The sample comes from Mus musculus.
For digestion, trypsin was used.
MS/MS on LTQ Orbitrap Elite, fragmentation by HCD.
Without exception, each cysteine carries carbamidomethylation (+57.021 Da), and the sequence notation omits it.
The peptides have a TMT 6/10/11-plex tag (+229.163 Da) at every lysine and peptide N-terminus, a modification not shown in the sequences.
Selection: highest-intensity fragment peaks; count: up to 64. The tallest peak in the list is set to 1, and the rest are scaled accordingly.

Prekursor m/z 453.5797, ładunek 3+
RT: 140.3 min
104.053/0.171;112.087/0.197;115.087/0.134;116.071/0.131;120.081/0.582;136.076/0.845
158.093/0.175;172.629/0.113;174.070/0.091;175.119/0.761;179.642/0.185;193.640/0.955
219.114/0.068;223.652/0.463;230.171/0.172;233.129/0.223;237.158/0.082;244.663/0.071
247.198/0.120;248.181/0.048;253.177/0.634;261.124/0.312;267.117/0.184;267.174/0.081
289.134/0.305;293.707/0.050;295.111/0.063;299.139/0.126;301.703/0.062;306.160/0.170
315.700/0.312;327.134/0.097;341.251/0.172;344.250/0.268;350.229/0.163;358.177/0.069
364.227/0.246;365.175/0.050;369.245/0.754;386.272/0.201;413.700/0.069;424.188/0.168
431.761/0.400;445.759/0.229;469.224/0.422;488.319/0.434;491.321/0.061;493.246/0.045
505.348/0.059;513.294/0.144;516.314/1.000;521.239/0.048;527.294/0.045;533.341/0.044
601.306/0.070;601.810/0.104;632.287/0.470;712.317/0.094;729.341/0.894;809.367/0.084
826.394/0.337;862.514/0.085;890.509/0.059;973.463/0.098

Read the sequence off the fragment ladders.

The precursor sits at m/z 453.5797 with charge 3+, so the neutral mass is 1357.717 Da.

y series, reading in from the C-terminus, initial value water plus a proton (19.018):
y1 175.119: +156.101 = R
y2 306.160: +131.041 = M
y3 469.224: +163.064 = Y
y4 632.287: +163.063 = Y
y5 729.341: +97.054 = P
y6 826.394: +97.053 = P
y7 973.463: +147.069 = F
The last y ion falls 385.26 short of MH+, which corresponds to R with the terminal +229.16

The b series is read from the N-terminus and starts from a proton (1.007):
b1 386.272: +385.265 = R with the terminal +229.16
b2 533.341: +147.069 = F
b? 890.509: +357.168 = residues left unassigned
Delta mass, final b ion to full peptide (MH+ minus water): 450.20 = residues left unassigned

The spectrum matches RFPPYYMR, whose calculated mass is 1357.717 Da.

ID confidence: very high
Fragment ions: 104.053 immonium M, 112.087 immonium R-17, 120.081 immonium F, 136.076 immonium Y, 158.093 y1-17, 175.119 y1, 193.640 b1(2+), 230.171 whole tag, 233.129 int PY-28, 261.124 int PY, 267.117 int YM-28, 267.174 b2(2+), 289.134 y2-17, 295.111 int YM, 299.139 int YY-28, 306.160 y2, 315.700 b3(2+), 327.134 int YY, 358.177 int PPY, 364.227 b4(2+), 365.175 y5(2+), 386.272 b1, 413.700 y6(2+), 424.188 int PYY, 445.759 b5(2+), 469.224 y3, 505.348 a2, 516.314 b2-17, 521.239 int PPYY, 527.294 b6(2+), 533.341 b2, 632.287 y4, 712.317 y5-17, 729.341 y5, 809.367 y6-17, 826.394 y6, 862.514 a5, 890.509 b5, 973.463 y7